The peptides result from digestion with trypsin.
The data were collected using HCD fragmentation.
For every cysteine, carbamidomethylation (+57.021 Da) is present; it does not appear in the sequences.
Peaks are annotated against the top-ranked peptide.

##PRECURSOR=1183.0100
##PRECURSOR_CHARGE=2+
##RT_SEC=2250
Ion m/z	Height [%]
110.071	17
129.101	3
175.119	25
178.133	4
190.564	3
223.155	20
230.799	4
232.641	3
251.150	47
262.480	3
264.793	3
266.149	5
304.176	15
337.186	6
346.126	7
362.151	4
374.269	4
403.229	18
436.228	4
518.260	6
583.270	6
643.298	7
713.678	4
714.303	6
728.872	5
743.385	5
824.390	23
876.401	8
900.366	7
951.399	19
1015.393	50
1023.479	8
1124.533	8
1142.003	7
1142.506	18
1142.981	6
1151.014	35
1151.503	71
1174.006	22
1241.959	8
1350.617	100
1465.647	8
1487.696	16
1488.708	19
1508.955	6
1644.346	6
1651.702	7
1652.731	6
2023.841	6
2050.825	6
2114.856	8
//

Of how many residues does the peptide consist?
Its length is 20 residues.

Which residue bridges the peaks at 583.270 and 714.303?
The interval measures 131.033 and matches methionine (M), residue mass 131.040.

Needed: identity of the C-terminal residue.
R, arginine.

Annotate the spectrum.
[(175.119, "y1 +R"), (403.229, "y3 +ID"), (518.260, "y4 +D"), (876.401, "y7 +TQE"), (1023.479, "y8 +F"), (1124.533, "y9 +T"), (1350.617, "y11 +PE"), (1465.647, "y12 +D"), (1651.702, "y14 +GE"), (2114.856, "y18"), (251.150, "b2 +HL"), (436.228, "b4 +AN"), (583.270, "b5 +M(+15.99)"), (714.303, "b6 +M"), (900.366, "b8 +GE"), (1015.393, "b9 +D"), (304.176, "b3-H2O"), (951.399, "b9-CH4SO"), (223.155, "a2"), (1174.006, "p-H2O++"), (110.071, "immonium H")]

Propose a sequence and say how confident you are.
1. HLANM(+15.99)MGEDPETFTQEDIDR: 85%
2. HLANMM(+15.99)GEDPETFTQEDIDR: 15%
The peaks do not settle the modification site.

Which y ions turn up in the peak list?
y1, y3, y4, y7, y8, y9, y11, y12, y14 and y18.

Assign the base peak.
For m/z 1350.617, the assignment is y11: the last 11 residues (PETFTQEDIDR), charge 1+.

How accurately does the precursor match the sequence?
+2.4 ppm, based on a calculated m/z of 1183.0072.

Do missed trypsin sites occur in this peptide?
There are none.